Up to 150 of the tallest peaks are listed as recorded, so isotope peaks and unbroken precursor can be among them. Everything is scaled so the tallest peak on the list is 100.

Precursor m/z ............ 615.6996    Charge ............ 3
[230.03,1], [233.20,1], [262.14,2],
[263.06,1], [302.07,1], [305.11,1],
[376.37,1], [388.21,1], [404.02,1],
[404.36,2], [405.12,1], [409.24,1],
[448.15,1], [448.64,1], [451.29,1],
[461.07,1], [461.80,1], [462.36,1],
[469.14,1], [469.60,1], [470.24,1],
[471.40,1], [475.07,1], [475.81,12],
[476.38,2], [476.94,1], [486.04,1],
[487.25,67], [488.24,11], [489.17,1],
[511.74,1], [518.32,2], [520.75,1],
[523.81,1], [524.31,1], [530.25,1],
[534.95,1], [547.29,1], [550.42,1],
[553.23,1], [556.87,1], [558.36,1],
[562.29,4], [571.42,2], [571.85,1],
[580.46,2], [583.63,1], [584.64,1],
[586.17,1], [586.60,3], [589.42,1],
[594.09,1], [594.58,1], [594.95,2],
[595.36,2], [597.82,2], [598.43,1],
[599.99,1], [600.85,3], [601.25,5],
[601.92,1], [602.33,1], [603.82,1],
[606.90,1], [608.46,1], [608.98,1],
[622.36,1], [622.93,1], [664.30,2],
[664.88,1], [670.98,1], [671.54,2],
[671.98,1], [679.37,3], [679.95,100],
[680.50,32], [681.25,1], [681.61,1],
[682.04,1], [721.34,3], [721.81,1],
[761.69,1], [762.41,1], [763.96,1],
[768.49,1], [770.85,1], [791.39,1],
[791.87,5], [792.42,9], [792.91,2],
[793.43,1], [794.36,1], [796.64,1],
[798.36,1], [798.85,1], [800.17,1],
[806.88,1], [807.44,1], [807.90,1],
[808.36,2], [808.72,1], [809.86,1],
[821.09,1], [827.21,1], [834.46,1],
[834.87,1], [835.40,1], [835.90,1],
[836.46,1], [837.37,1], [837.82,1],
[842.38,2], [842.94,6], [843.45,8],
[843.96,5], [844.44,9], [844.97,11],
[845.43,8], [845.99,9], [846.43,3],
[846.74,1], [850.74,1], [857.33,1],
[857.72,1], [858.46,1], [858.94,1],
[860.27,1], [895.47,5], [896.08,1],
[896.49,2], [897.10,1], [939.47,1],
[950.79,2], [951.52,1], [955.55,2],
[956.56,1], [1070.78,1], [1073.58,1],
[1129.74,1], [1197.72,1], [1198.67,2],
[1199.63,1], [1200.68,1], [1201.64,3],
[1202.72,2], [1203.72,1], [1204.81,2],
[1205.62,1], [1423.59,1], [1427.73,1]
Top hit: [TMTpro]-VNK[TMTpro]PPVDPASGR, confident, 98%
Modifications: a TMTpro tag on the N-terminus and a TMTpro tag on K3
Calculated monoisotopic mass: 1844.0765 Da
Precursor mass error: +0.2 ppm
Share of listed intensity explained: 48%
Precursor neutral mass: 1844.077 Da
Termini: one end was not made by the enzyme
Stretches of unproven order: P4-D7, P8-R12
Fragment assignments:
404.36,b(1)
475.81,b(3)(2+)
487.25,y(5)
488.24,y(5) 13C
518.32,b(2)
679.95,b(7)(2+)
721.34,y(11)(2+)
895.47,y(9)

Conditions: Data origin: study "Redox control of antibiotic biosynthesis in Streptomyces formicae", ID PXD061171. Organism of origin: Streptomyces formicae. Conditions of this sample: material: whole-cell biomass; medium: SFM agar; time: 5 days growth. Digestion of the proteins employed trypsin. Acquisition: CID on Orbitrap Eclipse. Fragment m/z values are accurate only to about 0.5.